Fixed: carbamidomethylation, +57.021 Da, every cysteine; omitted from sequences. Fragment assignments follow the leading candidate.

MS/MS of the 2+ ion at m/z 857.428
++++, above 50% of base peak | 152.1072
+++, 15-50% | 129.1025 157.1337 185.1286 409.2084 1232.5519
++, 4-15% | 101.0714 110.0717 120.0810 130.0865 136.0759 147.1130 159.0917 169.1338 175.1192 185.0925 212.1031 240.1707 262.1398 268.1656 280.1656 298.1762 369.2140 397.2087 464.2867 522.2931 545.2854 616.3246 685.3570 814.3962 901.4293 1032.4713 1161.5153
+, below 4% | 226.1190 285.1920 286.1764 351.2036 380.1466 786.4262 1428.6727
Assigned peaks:
- y1, 147.1130
- y2, 262.1398
- y3, 409.2084
- y4, 522.2931
- y5, 685.3570
- y6, 814.3962
- y7, 901.4293
- y8, 1032.4713
- y9, 1161.5153
- y10, 1232.5519
- y11, 1428.6727
- b2, 185.1286
- b3, 286.1764
- y1-H2O, 129.1025
- y1-NH3, 130.0865
- b3-H2O, 268.1656
- b4-H2O, 464.2867
- a2, 157.1337
- internal-TK(+68.03)-H2O, 280.1656
- internal-TK(+68.03), 298.1762
- internal-TK(+68.03)A-H2O, 351.2036
- internal-TK(+68.03)A, 369.2140
- internal-SEY, 380.1466
- internal-K(+68.03)AE, 397.2087
- imm(F), 120.0810
- imm(Y), 136.0759
First choice: ALTK(+68.03)AEMSEYLFDK
Assignment confidence: very high, 99%
Formula: C78H120N16O25S
Bond coverage: 12 of 13
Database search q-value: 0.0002
Source protein: Integration host factor subunit alpha (ihfA, P0A6X9)
Location: 2-15
Precursor neutral mass: 1712.841 Da
Stretches of unproven order: A1-L2

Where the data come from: The sample comes from Escherichia coli. The study asks whether lysine crotonylation occurs in Escherichia coli and how the crotonyltransferase YjgM affects polymyxin resistance through crotonylation of PmrA. Crotonylated peptides were enriched from whole-cell protein digests and analysed by LC-MS/MS. Only one wild-type run is deposited here. Whole-cell protein digested with trypsin; crotonyl-lysine peptides enriched with anti-crotonyl resin; nanoLC on a 15 cm C18 column with a 40 min gradient; NSI Q Exactive Plus MS/MS. Experimental condition: material: whole-cell protein; genotype: wild type; extract: crotonyl-lysine peptide enrichment. The protein sample was treated with trypsin for digestion. Note that fragmentation was by HCD.